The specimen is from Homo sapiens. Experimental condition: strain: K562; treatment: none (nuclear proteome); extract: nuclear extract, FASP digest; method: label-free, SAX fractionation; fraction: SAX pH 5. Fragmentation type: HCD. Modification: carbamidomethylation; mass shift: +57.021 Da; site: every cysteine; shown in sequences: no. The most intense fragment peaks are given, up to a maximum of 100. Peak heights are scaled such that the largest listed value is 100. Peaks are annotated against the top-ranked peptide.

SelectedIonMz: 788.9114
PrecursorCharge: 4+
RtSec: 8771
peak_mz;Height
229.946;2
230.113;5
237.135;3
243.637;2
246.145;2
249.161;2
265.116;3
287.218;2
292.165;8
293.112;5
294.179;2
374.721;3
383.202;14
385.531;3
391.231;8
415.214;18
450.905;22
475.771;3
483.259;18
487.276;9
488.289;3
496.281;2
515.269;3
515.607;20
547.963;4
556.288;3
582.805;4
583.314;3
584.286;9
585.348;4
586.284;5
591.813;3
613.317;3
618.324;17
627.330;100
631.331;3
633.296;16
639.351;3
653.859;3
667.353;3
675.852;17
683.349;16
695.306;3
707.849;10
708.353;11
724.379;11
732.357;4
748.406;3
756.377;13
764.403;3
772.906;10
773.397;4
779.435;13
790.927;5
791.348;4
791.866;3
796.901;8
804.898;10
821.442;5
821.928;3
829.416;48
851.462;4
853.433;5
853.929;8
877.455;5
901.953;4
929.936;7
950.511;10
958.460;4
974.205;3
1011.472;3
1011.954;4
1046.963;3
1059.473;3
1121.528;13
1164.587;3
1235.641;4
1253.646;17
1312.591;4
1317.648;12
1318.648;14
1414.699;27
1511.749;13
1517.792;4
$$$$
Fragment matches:
| m/z | ion |
|---|---|
| 246.145 | y2 +VQ |
| 383.202 | y3 +H |
| 633.296 | y5 +SY |
| 732.357 | y6 +V |
| 829.416 | y7 +P |
| 415.214 | y7(2+) |
| 958.460 | y8 +E |
| 1121.528 | y9 +Y |
| 1317.648 | y11 +PV |
| 1414.699 | y12 +P |
| 707.849 | y12(2+) |
| 1511.749 | y13 +P |
| 756.377 | y13(2+) |
| 804.898 | y14(2+) +P |
| 853.433 | y15(2+) +P |
| 901.953 | y16(2+) +P |
| 851.462 | b7 |
| 475.771 | b8(2+) +V |
| 591.813 | b10(2+) +MT |
| 1253.646 | b11 +A |
| 627.330 | b11(2+) |
| 675.852 | b12(2+) +P |
| 450.905 | b12(3+) |
| 724.379 | b13(2+) +P |
| 483.259 | b13(3+) |
| 772.906 | b14(2+) +P |
| 515.607 | b14(3+) |
| 821.442 | b15(2+) +P |
| 547.963 | b15(3+) |
| 1517.792 | y27-NH3(2+) |
| 583.314 | b5-H2O |
| 584.286 | b5-NH3 |
| 1164.587 | b10-H2O |
| 582.805 | b10-H2O(2+) |
| 1235.641 | b11-H2O |
| 618.324 | b11-H2O(2+) |
| 667.353 | b12-NH3(2+) |
| 764.403 | b14-NH3(2+) |
| 237.135 | internal-HV |
| 265.116 | internal-YE-CO |
| 292.165 | internal-PPP |
| 293.112 | internal-YE |
| 294.179 | internal-PPV |
| 391.231 | internal-PPPV |
| 586.284 | internal-PPVYE |
| 683.349 | internal-PVSYHV |
| 708.353 | y12(2+) iso1 |
| 853.929 | y15(2+) iso1 |
| 1318.648 | y11 iso1 |
Putative peptide: TKEELHLVMTAPPPPPPPVYEPVSYHVQ, 99%
Modifications: none
Formula: C147H222N34O41S
Monoisotopic mass: 3151.6052 Da
Intensity explained: 80%
Neutral mass: 3151.616 Da